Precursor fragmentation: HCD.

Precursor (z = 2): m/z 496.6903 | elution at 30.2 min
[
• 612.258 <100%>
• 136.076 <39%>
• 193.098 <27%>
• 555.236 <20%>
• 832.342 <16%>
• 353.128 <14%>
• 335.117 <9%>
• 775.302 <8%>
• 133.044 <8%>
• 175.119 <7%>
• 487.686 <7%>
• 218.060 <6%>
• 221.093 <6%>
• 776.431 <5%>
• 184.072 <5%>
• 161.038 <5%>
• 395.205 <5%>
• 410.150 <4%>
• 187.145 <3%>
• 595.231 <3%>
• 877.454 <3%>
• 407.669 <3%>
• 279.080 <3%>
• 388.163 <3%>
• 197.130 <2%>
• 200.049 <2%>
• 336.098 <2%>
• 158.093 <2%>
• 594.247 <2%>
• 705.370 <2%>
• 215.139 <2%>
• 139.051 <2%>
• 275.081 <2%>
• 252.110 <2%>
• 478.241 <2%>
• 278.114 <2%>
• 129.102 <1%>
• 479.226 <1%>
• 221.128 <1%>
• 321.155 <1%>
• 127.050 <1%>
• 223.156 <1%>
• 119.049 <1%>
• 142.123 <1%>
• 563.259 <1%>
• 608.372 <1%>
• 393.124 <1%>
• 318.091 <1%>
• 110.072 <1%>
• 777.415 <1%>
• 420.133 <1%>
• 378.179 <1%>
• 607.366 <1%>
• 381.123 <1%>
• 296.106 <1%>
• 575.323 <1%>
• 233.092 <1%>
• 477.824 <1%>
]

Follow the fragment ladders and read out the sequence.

The precursor, m/z 496.6903 with charge state 2+, has neutral mass 991.366 Da.

The y ladder begins at 19.018 (water plus a proton) and is read from the C-terminus:
y1 175.119: +156.101 = R
y3 395.205: +220.086 = a gap that fits G + Y (order open)
y4 555.236: +160.031 = C(+57.02)
y5 612.258: +57.022 = G
y7 832.342: +220.084 = a gap that fits G + Y (order open)
Mass difference, last y ion to MH+: 160.03 = C(+57.02)

b-ion ladder, read starting at the N-terminus, from a single proton (1.007):
b2 218.060: +217.053 = a gap that fits C(+57.02) + G (order open)
b3 381.123: +163.063 = Y

The complement of y 832.342 lies 57.02 from b 218.060: G

The steps fix C[+57.0215]GYGC[+57.0215]{220.086}R, where a mass stands for residues that they leave open.

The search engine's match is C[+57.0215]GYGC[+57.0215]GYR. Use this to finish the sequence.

220.086 = GY (calculated 220.085)
Its calculated mass is 991.364 Da, and the precursor gives 991.366.

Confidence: near certain
Fragment assignments: 133.044 = a1, 136.076 = immonium Y, 158.093 = y1-NH3, 175.119 = y1, 193.098 = internal-GY-CO, 200.049 = b2-H2O, 218.060 = b2, 221.093 = internal-GY, 275.081 = internal-GC[+57.0215]G, 278.114 = internal-GYG, 321.155 = y2-NH3, 353.128 = a3, 378.179 = y3-NH3, 381.123 = b3, 388.163 = y6(2+), 395.205 = y3, 420.133 = b4-H2O, 487.686 = p-H2O(2+), 555.236 = y4, 595.231 = y5-NH3, 612.258 = y5, 832.342 = y7